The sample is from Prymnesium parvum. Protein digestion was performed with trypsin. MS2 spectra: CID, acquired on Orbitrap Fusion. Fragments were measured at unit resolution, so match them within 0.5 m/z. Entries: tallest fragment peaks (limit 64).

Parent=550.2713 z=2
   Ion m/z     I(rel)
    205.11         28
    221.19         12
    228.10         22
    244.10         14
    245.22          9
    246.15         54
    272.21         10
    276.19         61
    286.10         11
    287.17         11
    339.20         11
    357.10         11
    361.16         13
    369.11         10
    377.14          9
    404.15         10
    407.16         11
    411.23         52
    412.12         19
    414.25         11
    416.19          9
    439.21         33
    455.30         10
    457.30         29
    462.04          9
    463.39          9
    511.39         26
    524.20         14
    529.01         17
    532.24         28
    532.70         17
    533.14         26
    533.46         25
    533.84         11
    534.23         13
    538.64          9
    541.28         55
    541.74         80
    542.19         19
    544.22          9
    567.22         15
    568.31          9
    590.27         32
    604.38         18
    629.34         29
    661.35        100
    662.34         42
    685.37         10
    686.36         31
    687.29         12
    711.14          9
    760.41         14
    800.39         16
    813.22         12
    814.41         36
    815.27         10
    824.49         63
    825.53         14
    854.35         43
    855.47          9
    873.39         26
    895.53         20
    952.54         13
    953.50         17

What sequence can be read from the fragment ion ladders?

Precursor record: m/z 550.2713 | charge 2+ | neutral mass 1098.528 Da.

y ladder, read from the C-terminal end, beginning with water plus a proton (19.018):
y2 246.15: +227.13 = a gap that fits A + R, or K/Q + V, or L/I + N (order open)
y3 361.16: +115.01 = D
y? 604.38: +243.22 = a gap that fits D + K/Q, or E + N, or G + W, or R + S (order open)
y? 661.35: +56.97 = G
y? 824.49: +163.14 = Y
y? 895.53: +71.04 = A
y? 952.54: +57.01 = G
Between the last y ion and the whole peptide (MH+): 147.00 = F

Here is the b series, read from the N-terminus and starting from a proton (1.007):
b2 205.11: +204.10 = a gap that fits F + G, or G + M(+15.99) (order open)
b3 276.19: +71.08 = A
b4 439.21: +163.02 = Y
b? 567.22: +128.01 = a gap that fits K/Q, or A + G (order open)
b? 854.35: +287.13 = a gap that fits M + R, or T + W (order open)
b? 953.50: +99.15 = V
From the end of the b ladder to the whole peptide (MH+, less water): 128.02 = K/Q

Given the precursor mass, the b ion at 567.22 and the y ion at 604.38 break bonds that are 71.06 apart: A
Given the precursor mass, the b ion at 567.22 and the y ion at 361.16 break bonds that are 172.16 apart: a gap that fits A + T, or D + G (order open)

From these steps alone: FGAYGA(172.16 Da)DV(K/Q).

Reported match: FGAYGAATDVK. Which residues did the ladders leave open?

The gap of 172.16 is AT, calculated 172.085.
Total: 1098.535 Da calculated, 1098.528 Da from the precursor.

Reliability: 99%
Matched peaks: 661.35 = y7+; 541.74 = prec-H2O++; 824.49 = y8+; 276.19 = b3+; 246.15 = y2+; 411.23 = a4+; 854.35 = b9+; 662.34 = y7+ iso1; 439.21 = b4+; 205.11 = b2+; 895.53 = y9+; 604.38 = y6+; 953.50 = b10+; 567.22 = b6+; 825.53 = y8+ iso1; 361.16 = y3+; 952.54 = y10+; 855.47 = b9+ iso1